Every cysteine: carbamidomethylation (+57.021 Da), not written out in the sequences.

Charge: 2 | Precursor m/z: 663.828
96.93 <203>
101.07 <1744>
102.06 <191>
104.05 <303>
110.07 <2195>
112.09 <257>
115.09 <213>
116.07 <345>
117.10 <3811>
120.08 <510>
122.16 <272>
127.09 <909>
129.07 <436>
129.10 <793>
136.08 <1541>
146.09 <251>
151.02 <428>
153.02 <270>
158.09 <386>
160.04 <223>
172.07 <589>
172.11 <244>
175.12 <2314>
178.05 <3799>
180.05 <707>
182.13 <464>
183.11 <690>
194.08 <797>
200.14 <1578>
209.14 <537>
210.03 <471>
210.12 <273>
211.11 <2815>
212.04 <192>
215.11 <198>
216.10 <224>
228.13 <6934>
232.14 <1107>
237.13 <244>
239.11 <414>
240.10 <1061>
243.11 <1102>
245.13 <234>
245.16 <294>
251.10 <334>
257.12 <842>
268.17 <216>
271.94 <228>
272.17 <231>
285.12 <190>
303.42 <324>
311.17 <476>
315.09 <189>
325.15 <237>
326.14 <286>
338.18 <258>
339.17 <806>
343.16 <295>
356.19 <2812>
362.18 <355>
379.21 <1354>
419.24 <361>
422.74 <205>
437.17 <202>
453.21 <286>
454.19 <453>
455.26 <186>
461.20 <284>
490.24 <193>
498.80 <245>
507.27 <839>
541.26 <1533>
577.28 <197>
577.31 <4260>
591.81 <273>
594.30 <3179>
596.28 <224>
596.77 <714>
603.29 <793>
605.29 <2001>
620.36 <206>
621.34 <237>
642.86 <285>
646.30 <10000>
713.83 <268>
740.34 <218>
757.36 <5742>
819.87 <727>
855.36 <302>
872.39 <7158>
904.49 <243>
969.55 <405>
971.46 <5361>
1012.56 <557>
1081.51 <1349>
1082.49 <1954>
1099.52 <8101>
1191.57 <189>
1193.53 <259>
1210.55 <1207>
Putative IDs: {"VQQVDYSQFGR": 0.99}
Molecular formula: C58H87N17O19 | Explained intensity: 59% | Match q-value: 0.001 | Source protein: Uncharacterized protein (NITINOP_1862, A0A0S4KYS0) | Position in protein: 140-150 | Organism: Candidatus Nitrospira | Stretches of unproven order: V1-Q2
Fragment assignments: 1099.52 is y9, 872.39 is y7, 228.13 is b2, 757.36 is y6, 971.46 is y8, 594.30 is y5, 211.11 is b2-NH3, 356.19 is b3, 175.12 is y1, 605.29 is y10-H2O 2+, 1082.49 is y9-NH3, 101.07 is immonium Q, 200.14 is a2, 136.08 is immonium Y, 541.26 is y9-H2O 2+, 379.21 is y3, 1081.51 is y9-H2O, 1210.55 is y10-NH3, 232.14 is y2, 257.12 is internal QQ, 507.27 is y4, 339.17 is b3-NH3, 120.08 is immonium F, 158.09 is y1-NH3, 362.18 is y3-NH3, 251.10 is internal YS, 855.36 is y7-NH3, 343.16 is internal QVD, 210.12 is b2-H2O, 338.18 is b3-H2O, 112.09 is immonium R-NH3, 216.10 is internal SQ, 740.34 is y6-NH3, 215.11 is y2-NH3, 577.28 is y5-NH3, 490.24 is y4-NH3, 455.26 is b4

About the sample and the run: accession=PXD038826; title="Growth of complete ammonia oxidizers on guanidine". The analysed material came from Candidatus Nitrospira inopinata. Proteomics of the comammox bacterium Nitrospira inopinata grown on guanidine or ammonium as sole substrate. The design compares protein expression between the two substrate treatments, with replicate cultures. Proteins were proteolysed with trypsin. Mass spectrometer: Q Exactive HF. Fragmentation method: HCD.